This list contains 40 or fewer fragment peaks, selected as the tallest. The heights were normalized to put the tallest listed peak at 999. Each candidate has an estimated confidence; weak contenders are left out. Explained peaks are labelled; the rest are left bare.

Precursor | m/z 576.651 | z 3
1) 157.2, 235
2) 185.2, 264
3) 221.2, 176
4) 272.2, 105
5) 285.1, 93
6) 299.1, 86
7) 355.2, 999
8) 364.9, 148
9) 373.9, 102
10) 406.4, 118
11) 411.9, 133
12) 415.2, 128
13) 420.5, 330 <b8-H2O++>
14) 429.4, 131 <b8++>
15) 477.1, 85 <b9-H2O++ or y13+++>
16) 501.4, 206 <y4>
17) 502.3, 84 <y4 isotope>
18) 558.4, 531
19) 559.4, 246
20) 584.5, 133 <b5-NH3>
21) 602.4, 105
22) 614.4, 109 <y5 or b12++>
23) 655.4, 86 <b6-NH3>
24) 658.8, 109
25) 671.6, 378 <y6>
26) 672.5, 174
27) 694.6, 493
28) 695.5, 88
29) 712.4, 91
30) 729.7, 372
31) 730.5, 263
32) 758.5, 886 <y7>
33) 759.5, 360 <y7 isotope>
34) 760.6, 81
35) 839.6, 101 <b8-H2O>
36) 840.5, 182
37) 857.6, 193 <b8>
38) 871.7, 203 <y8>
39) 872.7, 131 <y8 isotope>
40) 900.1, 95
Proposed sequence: QATK[Carbamidomethyl]DAGQISGLNVLR
Posterior probability: 35%
Next best: n/a
Observed mass: 1726.931 Da

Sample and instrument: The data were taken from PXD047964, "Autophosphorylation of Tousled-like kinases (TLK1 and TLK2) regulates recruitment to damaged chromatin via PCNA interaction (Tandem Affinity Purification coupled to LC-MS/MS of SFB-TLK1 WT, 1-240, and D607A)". Organism: Homo sapiens. Sample details: strain: HEK293T; material: cells; treatment: tandem affinity purification with SFB-TLK1 bait; extract: streptavidin and S-protein affinity purified complexes. The digesting enzyme was trypsin. Measurements were performed with Orbitrap Fusion Lumos as the instrument. Fragment masses are of low resolution, good to about 0.5 m/z.